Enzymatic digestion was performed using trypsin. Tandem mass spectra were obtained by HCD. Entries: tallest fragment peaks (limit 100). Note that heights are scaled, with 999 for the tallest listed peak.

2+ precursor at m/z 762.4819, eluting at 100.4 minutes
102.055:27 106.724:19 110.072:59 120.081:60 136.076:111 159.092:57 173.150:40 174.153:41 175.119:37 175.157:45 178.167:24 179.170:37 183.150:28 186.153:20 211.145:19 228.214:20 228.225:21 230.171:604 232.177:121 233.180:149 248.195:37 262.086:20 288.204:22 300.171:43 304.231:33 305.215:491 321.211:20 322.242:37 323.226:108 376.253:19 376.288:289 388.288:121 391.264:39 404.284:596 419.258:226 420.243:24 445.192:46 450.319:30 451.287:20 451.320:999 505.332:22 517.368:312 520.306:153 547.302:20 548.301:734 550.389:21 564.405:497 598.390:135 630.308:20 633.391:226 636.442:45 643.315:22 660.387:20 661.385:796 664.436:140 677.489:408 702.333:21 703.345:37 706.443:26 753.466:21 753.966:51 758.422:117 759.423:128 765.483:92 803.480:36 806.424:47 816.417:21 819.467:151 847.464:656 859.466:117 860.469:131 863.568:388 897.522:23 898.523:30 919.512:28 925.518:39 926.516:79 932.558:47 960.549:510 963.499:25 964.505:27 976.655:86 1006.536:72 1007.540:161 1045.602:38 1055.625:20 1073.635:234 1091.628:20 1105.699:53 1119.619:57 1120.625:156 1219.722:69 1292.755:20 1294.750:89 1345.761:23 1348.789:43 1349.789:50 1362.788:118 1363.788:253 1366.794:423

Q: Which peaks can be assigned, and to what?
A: 451.320: y_1 +K[TMTpro] | 564.405: y_2 +L | 677.489: y_3 +L | 863.568: y_4 +W | 976.655: y_5 +I | 1105.699: y_6 +E | 419.258: b_1 +[TMTpro]-N | 548.301: b_2 +E | 661.385: b_3 +I | 847.464: b_4 +W | 960.549: b_5 +L | 1073.635: b_6 +L | 1055.625: b_6-H2O | 391.264: a_1 | 520.306: a_2 | 633.391: a_3 | 819.467: a_4 | 932.558: a_5 | 753.466: precursor-H2O(2+) | 753.966: precursor-NH3(2+) | 300.171: internal IW | 102.055: imm. E | 159.092: imm. W | 305.215: whole tag

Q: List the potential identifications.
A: [TMTpro]-NEIWLLK[TMTpro], 0.90
Probable co-eluting peptide: [TMTpro]-VLFTC[Carbamidomethyl]FK[TMTpro], charge 2, m/z 761.95; its peaks: 517.368: b_2 | 598.390: y_2 | 664.436: b_3 | 758.422: y_3 | 765.483: b_4 | 859.466: y_4 | 925.518: b_5 | 1006.536: y_5 | 1119.619: y_6